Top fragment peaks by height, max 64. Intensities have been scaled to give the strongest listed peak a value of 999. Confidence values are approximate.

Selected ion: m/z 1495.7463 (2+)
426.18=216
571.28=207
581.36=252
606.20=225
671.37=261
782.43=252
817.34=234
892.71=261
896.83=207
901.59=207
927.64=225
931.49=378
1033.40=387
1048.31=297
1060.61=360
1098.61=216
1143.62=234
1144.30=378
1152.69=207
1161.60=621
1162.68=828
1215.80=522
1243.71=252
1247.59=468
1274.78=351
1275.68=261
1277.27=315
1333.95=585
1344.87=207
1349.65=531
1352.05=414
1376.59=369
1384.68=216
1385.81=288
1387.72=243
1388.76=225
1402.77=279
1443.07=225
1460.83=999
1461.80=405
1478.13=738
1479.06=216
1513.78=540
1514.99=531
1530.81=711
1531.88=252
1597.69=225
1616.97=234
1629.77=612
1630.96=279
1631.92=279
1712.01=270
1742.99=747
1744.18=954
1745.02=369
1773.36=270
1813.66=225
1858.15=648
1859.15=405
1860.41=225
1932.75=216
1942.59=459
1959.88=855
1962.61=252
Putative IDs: {"VAENEQPTYTDLVQQLTENLVTDLEK": "90%"}
Modified residues: none | Formula: C129H208N32O49 | Calculated mass: 2989.4768 Da | Matched intensity: 39% | Bonds covered: 11 of 25 | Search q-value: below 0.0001 | Order taken from the database: V1-Q6, P7-T10, L20-K26
Peaks accounted for:
- 1460.83: b13
- 1744.18: y15 iso1
- 1742.99: y15
- 1530.81: y13
- 1858.15: y16
- 1161.60: y10
- 1629.77: y14
- 1461.80: b13 iso1
- 1859.15: y16 iso1
- 931.49: y8
- 1060.61: y9
- 1274.78: y11
- 1385.81: y12-NH3
- 1402.77: y12
- 1630.96: y14 iso1
- 671.37: b6
- 1275.68: y11 iso1
- 1531.88: y13 iso1
- 817.34: y7
- 1143.62: y10-H2O
- 1384.68: y12-H2O

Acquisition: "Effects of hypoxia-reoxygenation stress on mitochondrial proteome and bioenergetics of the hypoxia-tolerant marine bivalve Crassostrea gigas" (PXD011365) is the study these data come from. The biological source of the sample is Magallana gigas. Sample details: material: gill mitochondria; extract: phosphoprotein-enriched mitochondrial proteins. Digestion was done with trypsin. Low-resolution MS/MS; allow 0.5 m/z on fragment masses.